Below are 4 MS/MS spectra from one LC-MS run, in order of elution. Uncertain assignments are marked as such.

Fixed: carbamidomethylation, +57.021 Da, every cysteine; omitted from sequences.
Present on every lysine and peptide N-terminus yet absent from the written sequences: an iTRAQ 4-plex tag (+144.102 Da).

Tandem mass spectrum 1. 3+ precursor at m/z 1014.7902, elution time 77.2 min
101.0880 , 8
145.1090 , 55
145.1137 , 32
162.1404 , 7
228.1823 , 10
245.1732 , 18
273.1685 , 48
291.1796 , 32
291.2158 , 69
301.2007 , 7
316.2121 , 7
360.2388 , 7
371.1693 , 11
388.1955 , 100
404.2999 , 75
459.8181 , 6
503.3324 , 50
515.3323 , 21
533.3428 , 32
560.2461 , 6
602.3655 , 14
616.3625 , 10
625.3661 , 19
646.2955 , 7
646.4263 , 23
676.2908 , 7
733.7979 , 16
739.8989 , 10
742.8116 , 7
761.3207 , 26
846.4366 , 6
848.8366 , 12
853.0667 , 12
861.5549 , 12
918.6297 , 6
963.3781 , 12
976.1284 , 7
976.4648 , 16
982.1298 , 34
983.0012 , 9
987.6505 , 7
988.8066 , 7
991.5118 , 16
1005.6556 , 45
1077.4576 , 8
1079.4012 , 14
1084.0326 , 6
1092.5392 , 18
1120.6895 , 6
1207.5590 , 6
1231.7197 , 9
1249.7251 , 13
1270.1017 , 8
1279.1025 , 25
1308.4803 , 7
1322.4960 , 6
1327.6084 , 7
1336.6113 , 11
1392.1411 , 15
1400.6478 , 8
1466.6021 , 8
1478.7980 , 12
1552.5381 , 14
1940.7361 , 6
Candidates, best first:
1. QN(deam)GS(ph)NDSDRYSDNDEDSKIELK - 90%
Bonds covered: 11 of 21
Annotation:
101.0880 , 8 <unassigned>
145.1090 , 55 <tag ion>
145.1137 , 32 <unassigned>
162.1404 , 7 <unassigned>
228.1823 , 10 <unassigned>
245.1732 , 18 <a1>
273.1685 , 48 <b1>
291.1796 , 32 <unassigned>
291.2158 , 69 <y1>
301.2007 , 7 <unassigned>
316.2121 , 7 <unassigned>
360.2388 , 7 <SK internal>
371.1693 , 11 <b2-NH3>
388.1955 , 100 <b2>
404.2999 , 75 <y2>
459.8181 , 6 <y5++>
503.3324 , 50 <y6++>
515.3323 , 21 <y3-H2O>
533.3428 , 32 <y3>
560.2461 , 6 <unassigned>
602.3655 , 14 <SKIE internal>
616.3625 , 10 <y8-H2O++>
625.3661 , 19 <y8++>
646.2955 , 7 <unassigned>
646.4263 , 23 <y4>
676.2908 , 7 <b11-H3PO4++>
733.7979 , 16 <b12-H3PO4++>
739.8989 , 10 <y10++>
742.8116 , 7 <unassigned>
761.3207 , 26 <unassigned>
846.4366 , 6 <unassigned>
848.8366 , 12 <unassigned>
853.0667 , 12 <unassigned>
861.5549 , 12 <unassigned>
918.6297 , 6 <y5>
963.3781 , 12 <unassigned>
976.1284 , 7 <unassigned>
976.4648 , 16 <unassigned>
982.1298 , 34 <parent-H3PO4+++>
983.0012 , 9 <unassigned>
987.6505 , 7 <y6-H2O>
988.8066 , 7 <unassigned>
991.5118 , 16 <y14-H2O++>
1005.6556 , 45 <y6>
1077.4576 , 8 <unassigned>
1079.4012 , 14 <unassigned>
1084.0326 , 6 <unassigned>
1092.5392 , 18 <y16-H2O++>
1120.6895 , 6 <y7>
1207.5590 , 6 <y18-NH3++>
1231.7197 , 9 <y8-H2O>
1249.7251 , 13 <y8>
1270.1017 , 8 <unassigned>
1279.1025 , 25 <y20-H3PO4++>
1308.4803 , 7 <unassigned>
1322.4960 , 6 <unassigned>
1327.6084 , 7 <unassigned>
1336.6113 , 11 <y21-H3PO4++>
1392.1411 , 15 <unassigned>
1400.6478 , 8 <unassigned>
1466.6021 , 8 <b12-H3PO4>
1478.7980 , 12 <y10>
1552.5381 , 14 <unassigned>
1940.7361 , 6 <unassigned>

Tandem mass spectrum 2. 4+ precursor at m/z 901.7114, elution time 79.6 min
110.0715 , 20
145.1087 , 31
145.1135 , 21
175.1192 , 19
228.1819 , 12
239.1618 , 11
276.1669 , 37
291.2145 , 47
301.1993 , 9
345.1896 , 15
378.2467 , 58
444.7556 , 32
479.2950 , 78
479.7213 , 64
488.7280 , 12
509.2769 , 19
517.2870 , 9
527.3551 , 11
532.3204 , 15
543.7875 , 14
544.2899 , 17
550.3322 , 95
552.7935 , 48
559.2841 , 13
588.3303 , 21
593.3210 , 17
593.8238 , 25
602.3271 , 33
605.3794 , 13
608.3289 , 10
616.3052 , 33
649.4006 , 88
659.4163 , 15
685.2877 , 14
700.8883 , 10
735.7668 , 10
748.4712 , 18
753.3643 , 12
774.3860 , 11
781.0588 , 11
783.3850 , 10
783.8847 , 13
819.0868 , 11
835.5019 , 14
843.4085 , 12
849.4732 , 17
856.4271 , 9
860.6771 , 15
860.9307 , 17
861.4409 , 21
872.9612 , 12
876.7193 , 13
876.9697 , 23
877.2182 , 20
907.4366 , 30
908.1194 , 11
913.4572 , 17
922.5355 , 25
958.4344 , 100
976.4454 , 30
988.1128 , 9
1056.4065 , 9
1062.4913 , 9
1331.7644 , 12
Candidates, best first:
1. ESRQES(ph)DPEDDDVKKPALQSSVVATSK at M+2 - 98%
Bonds covered: 14 of 26
Annotation:
110.0715 , 20 <unassigned>
145.1087 , 31 <tag ion>
145.1135 , 21 <unassigned>
175.1192 , 19 <unassigned>
228.1819 , 12 <unassigned>
239.1618 , 11 <unassigned>
276.1669 , 37 <unassigned>
291.2145 , 47 <y1>
301.1993 , 9 <unassigned>
345.1896 , 15 <unassigned>
378.2467 , 58 <y2>
444.7556 , 32 <unassigned>
479.2950 , 78 <y3>
479.7213 , 64 <b7-H3PO4++>
488.7280 , 12 <unassigned>
509.2769 , 19 <unassigned>
517.2870 , 9 <b3>
527.3551 , 11 <unassigned>
532.3204 , 15 <y4-H2O>
543.7875 , 14 <unassigned>
544.2899 , 17 <unassigned>
550.3322 , 95 <y4>
552.7935 , 48 <unassigned>
559.2841 , 13 <unassigned>
588.3303 , 21 <unassigned>
593.3210 , 17 <unassigned>
593.8238 , 25 <unassigned>
602.3271 , 33 <DDVK internal>
605.3794 , 13 <unassigned>
608.3289 , 10 <unassigned>
616.3052 , 33 <unassigned>
649.4006 , 88 <y5>
659.4163 , 15 <unassigned>
685.2877 , 14 <unassigned>
700.8883 , 10 <unassigned>
735.7668 , 10 <y17+++>
748.4712 , 18 <y6>
753.3643 , 12 <unassigned>
774.3860 , 11 <b5>
781.0588 , 11 <unassigned>
783.3850 , 10 <unassigned>
783.8847 , 13 <unassigned>
819.0868 , 11 <unassigned>
835.5019 , 14 <y7>
843.4085 , 12 <b6-H3PO4>
849.4732 , 17 <y20+++>
856.4271 , 9 <unassigned>
860.6771 , 15 <unassigned>
860.9307 , 17 <unassigned>
861.4409 , 21 <unassigned>
872.9612 , 12 <unassigned>
876.7193 , 13 <parent-H3PO4++++>
876.9697 , 23 <parent-H3PO4++++ isotope>
877.2182 , 20 <parent-H3PO4++++ 2nd isotope>
907.4366 , 30 <unassigned>
908.1194 , 11 <unassigned>
913.4572 , 17 <unassigned>
922.5355 , 25 <y8>
958.4344 , 100 <b7-H3PO4>
976.4454 , 30 <unassigned>
988.1128 , 9 <y15++>
1056.4065 , 9 <b7>
1062.4913 , 9 <unassigned>
1331.7644 , 12 <y12>

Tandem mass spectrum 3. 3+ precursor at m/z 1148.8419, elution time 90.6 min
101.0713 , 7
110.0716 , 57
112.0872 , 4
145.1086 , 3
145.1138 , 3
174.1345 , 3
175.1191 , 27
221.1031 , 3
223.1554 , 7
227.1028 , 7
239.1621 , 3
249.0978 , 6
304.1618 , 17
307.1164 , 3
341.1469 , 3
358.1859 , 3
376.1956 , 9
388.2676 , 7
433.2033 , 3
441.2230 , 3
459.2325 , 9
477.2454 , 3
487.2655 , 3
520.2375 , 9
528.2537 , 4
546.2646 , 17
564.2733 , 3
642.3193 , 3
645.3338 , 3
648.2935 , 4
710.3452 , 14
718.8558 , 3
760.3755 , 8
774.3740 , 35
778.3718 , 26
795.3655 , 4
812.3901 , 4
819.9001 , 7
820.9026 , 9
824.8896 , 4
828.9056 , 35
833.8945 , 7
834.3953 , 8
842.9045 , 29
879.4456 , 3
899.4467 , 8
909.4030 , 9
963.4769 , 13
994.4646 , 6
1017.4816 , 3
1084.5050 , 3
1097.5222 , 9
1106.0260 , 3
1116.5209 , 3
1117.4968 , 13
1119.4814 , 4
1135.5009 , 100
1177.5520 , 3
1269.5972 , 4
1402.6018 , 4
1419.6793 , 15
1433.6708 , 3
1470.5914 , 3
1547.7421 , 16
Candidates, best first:
1. GSSTSVDNRELEQHIQTS(ph)DPENFQSEER at M+1 - 55%
2. GSSTSVDNRELEQHIQT(ph)SDPENFQSEER at M+1 - 40%
Annotation, taking the likeliest candidate:
101.0713 , 7 <immonium Q>
110.0716 , 57 <immonium H>
112.0872 , 4 <immonium R-NH3>
145.1086 , 3 <tag ion>
145.1138 , 3 <unassigned>
174.1345 , 3 <a1>
175.1191 , 27 <y1>
221.1031 , 3 <unassigned>
223.1554 , 7 <unassigned>
227.1028 , 7 <PE internal>
239.1621 , 3 <unassigned>
249.0978 , 6 <unassigned>
304.1618 , 17 <y2>
307.1164 , 3 <unassigned>
341.1469 , 3 <PEN internal>
358.1859 , 3 <b3-H2O>
376.1956 , 9 <b3>
388.2676 , 7 <unassigned>
433.2033 , 3 <y3>
441.2230 , 3 <unassigned>
459.2325 , 9 <b4-H2O>
477.2454 , 3 <b4>
487.2655 , 3 <unassigned>
520.2375 , 9 <y4>
528.2537 , 4 <unassigned>
546.2646 , 17 <b5-H2O>
564.2733 , 3 <b5>
642.3193 , 3 <unassigned>
645.3338 , 3 <b6-H2O>
648.2935 , 4 <y5>
710.3452 , 14 <b12++>
718.8558 , 3 <unassigned>
760.3755 , 8 <unassigned>
774.3740 , 35 <b13++>
778.3718 , 26 <b7>
795.3655 , 4 <y6>
812.3901 , 4 <unassigned>
819.9001 , 7 <unassigned>
820.9026 , 9 <unassigned>
824.8896 , 4 <unassigned>
828.9056 , 35 <unassigned>
833.8945 , 7 <b14-H2O++>
834.3953 , 8 <b14-NH3++>
842.9045 , 29 <b14++>
879.4456 , 3 <unassigned>
899.4467 , 8 <b15++>
909.4030 , 9 <y7>
963.4769 , 13 <b16++>
994.4646 , 6 <unassigned>
1017.4816 , 3 <unassigned>
1084.5050 , 3 <unassigned>
1097.5222 , 9 <unassigned>
1106.0260 , 3 <b19-H3PO4++>
1116.5209 , 3 <unassigned>
1117.4968 , 13 <y9-H2O>
1119.4814 , 4 <unassigned>
1135.5009 , 100 <y9>
1177.5520 , 3 <b10>
1269.5972 , 4 <unassigned>
1402.6018 , 4 <unassigned>
1419.6793 , 15 <b12>
1433.6708 , 3 <unassigned>
1470.5914 , 3 <unassigned>
1547.7421 , 16 <b13>

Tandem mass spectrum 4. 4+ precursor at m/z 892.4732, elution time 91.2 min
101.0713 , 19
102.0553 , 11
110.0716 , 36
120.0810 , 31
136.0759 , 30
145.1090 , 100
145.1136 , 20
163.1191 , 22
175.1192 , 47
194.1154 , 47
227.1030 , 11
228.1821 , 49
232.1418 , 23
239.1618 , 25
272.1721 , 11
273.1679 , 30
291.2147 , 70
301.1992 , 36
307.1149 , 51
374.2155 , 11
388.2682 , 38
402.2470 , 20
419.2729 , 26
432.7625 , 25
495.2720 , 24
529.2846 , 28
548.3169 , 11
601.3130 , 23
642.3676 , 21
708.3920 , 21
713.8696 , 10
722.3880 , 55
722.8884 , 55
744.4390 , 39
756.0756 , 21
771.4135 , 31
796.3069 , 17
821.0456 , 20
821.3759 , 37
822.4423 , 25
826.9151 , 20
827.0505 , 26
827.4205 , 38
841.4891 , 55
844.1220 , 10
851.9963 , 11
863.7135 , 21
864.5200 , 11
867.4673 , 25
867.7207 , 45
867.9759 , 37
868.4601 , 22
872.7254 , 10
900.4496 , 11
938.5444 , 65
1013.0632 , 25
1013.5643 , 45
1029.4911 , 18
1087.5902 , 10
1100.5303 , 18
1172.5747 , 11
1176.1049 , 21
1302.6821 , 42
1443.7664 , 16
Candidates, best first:
1. QQQLEEEAAKPPEPEKPVS(ph)PPPVEQK at M+1 - 99%
Bonds covered: 14 of 25
Annotation:
101.0713 , 19 <immonium Q>
102.0553 , 11 <immonium E>
110.0716 , 36 <unassigned>
120.0810 , 31 <unassigned>
136.0759 , 30 <unassigned>
145.1090 , 100 <tag ion>
145.1136 , 20 <unassigned>
163.1191 , 22 <unassigned>
175.1192 , 47 <unassigned>
194.1154 , 47 <unassigned>
227.1030 , 11 <unassigned>
228.1821 , 49 <unassigned>
232.1418 , 23 <unassigned>
239.1618 , 25 <unassigned>
272.1721 , 11 <unassigned>
273.1679 , 30 <b1>
291.2147 , 70 <y1>
301.1992 , 36 <unassigned>
307.1149 , 51 <unassigned>
374.2155 , 11 <unassigned>
388.2682 , 38 <unassigned>
402.2470 , 20 <y2-NH3>
419.2729 , 26 <y2>
432.7625 , 25 <unassigned>
495.2720 , 24 <unassigned>
529.2846 , 28 <b3>
548.3169 , 11 <y3>
601.3130 , 23 <unassigned>
642.3676 , 21 <b4>
708.3920 , 21 <unassigned>
713.8696 , 10 <b10-NH3++>
722.3880 , 55 <b10++>
722.8884 , 55 <b10++ isotope>
744.4390 , 39 <y5>
756.0756 , 21 <unassigned>
771.4135 , 31 <b5>
796.3069 , 17 <unassigned>
821.0456 , 20 <unassigned>
821.3759 , 37 <unassigned>
822.4423 , 25 <PPEPEK internal>
826.9151 , 20 <unassigned>
827.0505 , 26 <unassigned>
827.4205 , 38 <unassigned>
841.4891 , 55 <y6>
844.1220 , 10 <unassigned>
851.9963 , 11 <unassigned>
863.7135 , 21 <unassigned>
864.5200 , 11 <unassigned>
867.4673 , 25 <unassigned>
867.7207 , 45 <parent-H3PO4++++>
867.9759 , 37 <parent-H3PO4++++ isotope>
868.4601 , 22 <unassigned>
872.7254 , 10 <unassigned>
900.4496 , 11 <b6>
938.5444 , 65 <y7>
1013.0632 , 25 <y16-H3PO4++>
1013.5643 , 45 <y16-H3PO4++ isotope>
1029.4911 , 18 <b7>
1087.5902 , 10 <unassigned>
1100.5303 , 18 <b8>
1172.5747 , 11 <unassigned>
1176.1049 , 21 <unassigned>
1302.6821 , 42 <unassigned>
1443.7664 , 16 <b10>

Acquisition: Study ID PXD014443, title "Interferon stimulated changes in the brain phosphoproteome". The sample is from Mus musculus. The study asks how type I interferon (IFN-α) changes protein phosphorylation in the brain. Primary mouse microglia and astrocytes were treated with IFN-α for 0, 5, 15 and 30 min, and cerebella of transgenic GIFN39 mice with brain-targeted IFN-α production were compared with wild-type mice. Conditions were multiplexed with isobaric labels, and peptides were split into phospho-enriched and non-phosphorylated populations with HILIC fractionation. The sample: material: primary astrocytes; extract: singly phosphorylated peptides; fraction: 2. Protease for the digest: trypsin. Data acquired on Q Exactive.